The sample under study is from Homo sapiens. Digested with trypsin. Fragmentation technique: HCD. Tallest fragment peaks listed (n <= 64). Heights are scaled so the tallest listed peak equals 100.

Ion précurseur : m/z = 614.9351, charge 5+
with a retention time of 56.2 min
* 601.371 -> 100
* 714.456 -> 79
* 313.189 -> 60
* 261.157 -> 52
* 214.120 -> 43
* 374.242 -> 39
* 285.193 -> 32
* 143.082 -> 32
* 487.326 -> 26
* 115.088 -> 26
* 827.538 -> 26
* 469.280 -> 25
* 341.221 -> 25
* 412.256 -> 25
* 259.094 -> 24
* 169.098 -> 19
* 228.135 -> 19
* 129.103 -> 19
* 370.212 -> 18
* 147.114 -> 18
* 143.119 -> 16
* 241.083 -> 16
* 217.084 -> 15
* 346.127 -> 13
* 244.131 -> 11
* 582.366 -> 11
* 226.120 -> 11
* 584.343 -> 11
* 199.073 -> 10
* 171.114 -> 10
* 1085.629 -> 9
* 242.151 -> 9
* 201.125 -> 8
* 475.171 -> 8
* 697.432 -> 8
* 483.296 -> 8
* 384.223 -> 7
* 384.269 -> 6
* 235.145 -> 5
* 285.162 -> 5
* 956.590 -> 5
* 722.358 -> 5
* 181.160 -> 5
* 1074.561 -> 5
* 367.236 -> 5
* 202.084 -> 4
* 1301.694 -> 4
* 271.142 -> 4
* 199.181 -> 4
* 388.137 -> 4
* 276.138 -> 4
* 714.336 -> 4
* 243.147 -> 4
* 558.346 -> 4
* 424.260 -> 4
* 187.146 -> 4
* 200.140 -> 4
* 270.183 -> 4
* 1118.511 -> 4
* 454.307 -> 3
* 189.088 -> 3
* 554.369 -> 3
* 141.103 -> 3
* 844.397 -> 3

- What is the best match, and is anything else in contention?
  AAAVVGINSETIM[+15.9949]KPASISEEELLNLINK
Match probability: 0.99

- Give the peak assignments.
  147.114 -> y1, 261.157 -> y2, 374.242 -> y3, 487.326 -> y4, 601.371 -> y5, 714.456 -> y6, 827.538 -> y7, 956.590 -> y8, 1085.629 -> y9, 1301.694 -> y11, 143.082 -> b2, 214.120 -> b3, 313.189 -> b4, 412.256 -> b5, 469.280 -> b6, 582.366 -> b7, 129.103 -> y1-H2O, 243.147 -> y2-H2O, 244.131 -> y2-NH3, 584.343 -> y5-NH3, 697.432 -> y6-NH3, 115.088 -> a2, 285.193 -> a4, 554.369 -> a7, 141.103 -> int. PA-CO, 143.119 -> int. AV-CO, 169.098 -> int. PA, 171.114 -> int. AV, 189.088 -> int. SE-CO, 199.073 -> int. SE-H2O, 200.140 -> int. IN-CO, 201.125 -> int. SI, 202.084 -> int. NS, 217.084 -> int. SE, 228.135 -> int. IN, 241.083 -> int. EE-H2O, 242.151 -> int. AAV, 259.094 -> int. EE, 270.183 -> int. AVV, 276.138 -> int. M[+15.9949]K, 341.221 -> int. LLN, 346.127 -> int. SEE, 388.137 -> int. EEE, 454.307 -> int. LLNL, 475.171 -> int. SEEE

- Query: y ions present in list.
  y1, y2, y3, y4, y5, y6, y7, y8, y9 and y11.

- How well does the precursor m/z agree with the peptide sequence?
  The deviation from the calculated m/z of 614.9326 is +4.0 ppm.

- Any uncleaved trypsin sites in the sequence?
  Missed sites: 0.